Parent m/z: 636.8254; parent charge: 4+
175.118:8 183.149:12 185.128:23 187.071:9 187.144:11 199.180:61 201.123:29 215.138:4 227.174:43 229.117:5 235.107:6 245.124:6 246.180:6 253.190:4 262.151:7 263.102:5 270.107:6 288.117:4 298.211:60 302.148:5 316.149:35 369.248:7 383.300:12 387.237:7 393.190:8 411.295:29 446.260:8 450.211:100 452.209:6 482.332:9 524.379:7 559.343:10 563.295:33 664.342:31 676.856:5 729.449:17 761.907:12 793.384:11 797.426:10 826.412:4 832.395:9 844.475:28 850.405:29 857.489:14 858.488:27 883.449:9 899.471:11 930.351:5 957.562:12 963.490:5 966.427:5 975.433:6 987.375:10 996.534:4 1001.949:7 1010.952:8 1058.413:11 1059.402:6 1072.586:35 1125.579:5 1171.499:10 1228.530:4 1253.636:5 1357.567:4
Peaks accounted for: 175.118 (y1 +R); 262.151 (y2 +S); 393.190 (y3 +M); 450.211 (y4 +G); 563.295 (y5 +L); 664.342 (y6 +T); 793.384 (y7 +E); 850.405 (y8 +G); 963.490 (y9 +L); 975.433 (y18^2); 1010.952 (y19^2 +A); 227.174 (b2 +LI); 298.211 (b3 +A); 411.295 (b4 +L); 524.379 (b5 +L); 245.124 (y2-17); 832.395 (y8-18); 966.427 (y18-18^2); 1001.949 (y19-18^2); 199.180 (a2); 383.300 (a4); 185.128 (int IA); 187.071 (int AN[Deamidated]); 187.144 (int TL-28); 215.138 (int TL); 270.107 (int GET-18); 288.117 (int GET); 369.248 (int ALLA)
What it could be:
1. LIALLAN[Deamidated]GEFHSGEQLGETLGMSR (confidence 0.85)
Mods: deamidation on N7
Formula: C110H178N30O37S
Calculated monoisotopic mass: 2543.2690 Da
Precursor mass error: +1.4 ppm
Explained intensity: 58%
Bond coverage: 14 of 23
Source protein: Bifunctional ligase/repressor BirA (birA, P06709)
Location: 10-33
Stretches of unproven order: N7-Q15

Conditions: The study covers Homo sapiens and Mus musculus. Cleavage enzyme: trypsin. Data were collected on Q Exactive.